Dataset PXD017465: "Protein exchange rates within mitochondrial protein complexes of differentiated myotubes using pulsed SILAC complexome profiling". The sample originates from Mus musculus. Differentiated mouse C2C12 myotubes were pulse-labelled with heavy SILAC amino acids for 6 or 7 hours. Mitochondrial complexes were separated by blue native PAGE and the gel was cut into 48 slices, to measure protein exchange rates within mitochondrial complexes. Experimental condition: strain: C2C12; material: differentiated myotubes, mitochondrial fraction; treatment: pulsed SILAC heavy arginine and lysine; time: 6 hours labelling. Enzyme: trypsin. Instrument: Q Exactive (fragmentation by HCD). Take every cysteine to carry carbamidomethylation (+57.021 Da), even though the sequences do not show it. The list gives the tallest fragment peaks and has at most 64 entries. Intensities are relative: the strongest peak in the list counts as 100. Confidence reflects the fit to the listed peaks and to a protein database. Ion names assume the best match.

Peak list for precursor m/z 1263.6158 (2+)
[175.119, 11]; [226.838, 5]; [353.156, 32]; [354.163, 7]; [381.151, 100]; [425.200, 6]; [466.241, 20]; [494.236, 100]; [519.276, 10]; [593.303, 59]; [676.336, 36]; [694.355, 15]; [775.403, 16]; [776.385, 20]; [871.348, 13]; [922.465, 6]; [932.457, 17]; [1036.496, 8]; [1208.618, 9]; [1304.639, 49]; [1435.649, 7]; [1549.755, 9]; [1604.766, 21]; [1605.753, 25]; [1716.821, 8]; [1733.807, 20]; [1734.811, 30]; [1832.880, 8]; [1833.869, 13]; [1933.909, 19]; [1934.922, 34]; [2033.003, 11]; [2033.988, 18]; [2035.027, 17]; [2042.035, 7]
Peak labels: {"175.12": "y1", "353.16": "a3", "381.15": "b3", "466.24": "a4", "494.24": "b4", "519.28": "y4", "593.30": "b5", "676.34": "b6-H2O", "694.36": "b6", "775.40": "b7-H2O", "776.39": "y7", "922.47": "b8", "932.46": "y9", "1036.50": "b10", "1304.64": "y12", "1604.77": "y15", "1733.81": "y16", "1734.81": "y16 isotope", "1832.88": "y17", "1833.87": "y17 isotope", "1933.91": "y18", "1934.92": "y18 isotope", "2033.00": "y19"}
Candidates, best first:
#1 [+27.9949]-TNHLVTVEGGWPQFGVGAEICAR: 90%
Mods: formylation on the N-terminus | Calculated monoisotopic mass: 2525.2121 Da | Error: +1.9 ppm | Precursor neutral mass: 2525.217 Da | Residues the ladder does not order: T1-H3, P12-F14, G15-V16, G17-E19, I20-A22